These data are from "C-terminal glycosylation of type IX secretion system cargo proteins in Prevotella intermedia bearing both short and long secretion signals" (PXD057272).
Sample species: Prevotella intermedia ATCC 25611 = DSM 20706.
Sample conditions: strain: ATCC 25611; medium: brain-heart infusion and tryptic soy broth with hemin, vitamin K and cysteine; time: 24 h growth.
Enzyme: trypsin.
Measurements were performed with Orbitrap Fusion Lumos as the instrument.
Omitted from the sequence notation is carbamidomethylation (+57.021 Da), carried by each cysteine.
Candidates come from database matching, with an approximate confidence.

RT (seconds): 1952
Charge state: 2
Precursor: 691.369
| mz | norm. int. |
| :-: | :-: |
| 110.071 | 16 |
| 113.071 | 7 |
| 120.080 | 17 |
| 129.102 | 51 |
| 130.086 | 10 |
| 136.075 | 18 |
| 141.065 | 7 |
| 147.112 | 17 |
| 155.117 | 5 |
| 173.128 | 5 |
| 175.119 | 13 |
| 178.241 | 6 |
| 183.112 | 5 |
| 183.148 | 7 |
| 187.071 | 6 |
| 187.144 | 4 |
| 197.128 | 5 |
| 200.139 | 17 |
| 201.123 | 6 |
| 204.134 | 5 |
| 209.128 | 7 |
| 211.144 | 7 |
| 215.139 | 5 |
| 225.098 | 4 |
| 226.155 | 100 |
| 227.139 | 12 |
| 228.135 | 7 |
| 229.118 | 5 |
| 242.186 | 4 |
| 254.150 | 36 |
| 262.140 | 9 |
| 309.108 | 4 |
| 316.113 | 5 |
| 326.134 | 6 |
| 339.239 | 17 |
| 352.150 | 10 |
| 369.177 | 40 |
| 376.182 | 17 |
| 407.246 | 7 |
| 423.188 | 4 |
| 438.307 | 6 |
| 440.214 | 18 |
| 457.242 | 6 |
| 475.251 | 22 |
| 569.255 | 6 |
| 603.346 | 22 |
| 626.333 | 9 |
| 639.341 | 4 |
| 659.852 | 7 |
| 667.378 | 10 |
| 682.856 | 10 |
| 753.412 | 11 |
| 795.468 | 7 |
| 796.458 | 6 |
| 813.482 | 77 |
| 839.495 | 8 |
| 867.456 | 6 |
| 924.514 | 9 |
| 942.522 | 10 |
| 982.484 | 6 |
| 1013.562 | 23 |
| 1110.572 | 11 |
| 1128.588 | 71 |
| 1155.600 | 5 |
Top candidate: (+26.02)-NIDAEPIKVNDK (likely)
Measured neutral mass: 1380.723 Da
Matched peaks: 113.071 (a1+), 129.102 (y1-H2O+), 130.086 (y1-NH3+), 141.065 (b1+), 147.112 (y1+), 183.148 (internal-PI-CO), 187.071 (internal-DA), 201.123 (internal-ID-CO), 211.144 (internal-PI), 226.155 (a2+), 229.118 (internal-ID), 242.186 (internal-IK), 254.150 (b2+), 262.140 (y2+), 316.113 (internal-DAE), 339.239 (internal-PIK), 352.150 (b3-NH3+), 369.177 (b3+), 376.182 (y3+), 407.246 (y7++), 423.188 (b4-NH3+), 438.307 (internal-PIKV), 440.214 (b4+), 457.242 (y4-H2O+), 475.251 (y4+), 569.255 (b5+), 603.346 (y5+), 667.378 (internal-PIKVND), 682.856 (parent-NH3++), 795.468 (y7-H2O+), 796.458 (y7-NH3+), 813.482 (y7+), 924.514 (y8-H2O+), 942.522 (y8+), 1013.562 (y9+), 1110.572 (y10-H2O+), 1128.588 (y10+)